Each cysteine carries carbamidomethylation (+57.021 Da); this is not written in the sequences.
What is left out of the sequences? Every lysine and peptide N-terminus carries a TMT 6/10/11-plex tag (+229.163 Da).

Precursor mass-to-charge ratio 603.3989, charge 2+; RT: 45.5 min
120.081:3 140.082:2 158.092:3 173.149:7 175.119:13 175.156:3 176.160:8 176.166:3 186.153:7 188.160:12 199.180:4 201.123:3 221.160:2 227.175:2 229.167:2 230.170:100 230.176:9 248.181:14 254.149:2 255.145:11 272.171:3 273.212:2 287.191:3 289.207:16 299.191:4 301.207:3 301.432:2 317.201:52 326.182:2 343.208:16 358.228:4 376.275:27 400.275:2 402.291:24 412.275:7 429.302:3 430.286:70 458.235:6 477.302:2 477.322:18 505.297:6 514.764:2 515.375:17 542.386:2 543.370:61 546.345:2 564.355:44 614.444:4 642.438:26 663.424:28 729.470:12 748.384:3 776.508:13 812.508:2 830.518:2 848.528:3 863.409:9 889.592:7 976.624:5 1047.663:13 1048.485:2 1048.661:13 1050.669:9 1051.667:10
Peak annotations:
  230.170 intact tag
  430.286 b2
  543.370 b3
  317.201 b1
  564.355 y3
  663.424 y4
  376.275 y1
  642.438 b4
  402.291 a2
  477.322 y2
  515.375 a3
  289.207 a1
  776.508 y5
  729.470 b5
  412.275 b2-H2O
  889.592 y6
  199.180 internal LI-CO
  614.444 a4
  227.175 internal LI
  812.508 b6-H2O
  830.518 b6
  546.345 y3-H2O
Best hit: SLIVSTK
Estimated confidence: confident
Not ruled out: none
Chemical formula: C49[13C]8H102N10[15N]2O15
Theoretical neutral mass: 1204.7797 Da
Precursor error: +3.0 ppm
Share of listed intensity explained: 69%
Backbone bonds with an ion: 6 of 6
Protein match: WD repeat and FYVE domain-containing protein 3 (Wdfy3, Q6VNB8)
Organism: Mus musculus

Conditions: Source species: Mus musculus. Sample conditions: run type: fraction series; material: hippocampus; time: 12 months of age; extract: RIPA-insoluble fraction (8 M urea, 2% SDS); tmt mix: wild type and N40K transgenic; fraction: 30. The peptides come from proteins digested with trypsin. Setup: Q Exactive HF, HCD.